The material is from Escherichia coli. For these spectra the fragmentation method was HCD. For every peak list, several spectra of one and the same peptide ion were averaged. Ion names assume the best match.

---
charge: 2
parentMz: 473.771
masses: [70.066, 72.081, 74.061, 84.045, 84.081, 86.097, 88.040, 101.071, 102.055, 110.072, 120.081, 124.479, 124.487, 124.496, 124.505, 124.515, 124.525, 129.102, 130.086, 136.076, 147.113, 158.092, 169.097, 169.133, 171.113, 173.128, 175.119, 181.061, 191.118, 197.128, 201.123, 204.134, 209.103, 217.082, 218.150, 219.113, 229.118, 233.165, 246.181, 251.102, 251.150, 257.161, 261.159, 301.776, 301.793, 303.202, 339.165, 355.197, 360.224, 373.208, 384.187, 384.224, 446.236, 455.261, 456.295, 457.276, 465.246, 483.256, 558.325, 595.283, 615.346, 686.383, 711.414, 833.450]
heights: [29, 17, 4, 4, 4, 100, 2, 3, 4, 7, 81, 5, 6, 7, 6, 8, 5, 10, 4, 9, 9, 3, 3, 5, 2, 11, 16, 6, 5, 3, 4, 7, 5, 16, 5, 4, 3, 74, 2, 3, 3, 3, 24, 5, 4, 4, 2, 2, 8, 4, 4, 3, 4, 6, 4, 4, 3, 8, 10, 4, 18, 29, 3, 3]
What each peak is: 70.066 (imm. P), 72.081 (imm. V), 74.061 (imm. T), 84.081 (imm. K-NH3), 86.097 (imm. L/I), 120.081 (imm. F), 129.102 (y1-H2O), 130.086 (y1-NH3), 147.113 (y1), 191.118 (int FA-CO), 204.134 (y2), 219.113 (int FA), 233.165 (a2), 261.159 (b2), 303.202 (y3), 355.197 (int PTGV), 360.224 (y4), 558.325 (y6), 615.346 (y7), 686.383 (y8), 833.450 (y9)
Possible sequences: {"LFAGPTGVGK": "confident"}
Formula: C44H71N11O12 | Monoisotopic mass: 945.5284 Da | Cleavages seen: 8 of 9 | Protein: ATP-dependent Clp protease ATP-binding subunit ClpA (clpA, P0ABH9) | Position in protein: 492-501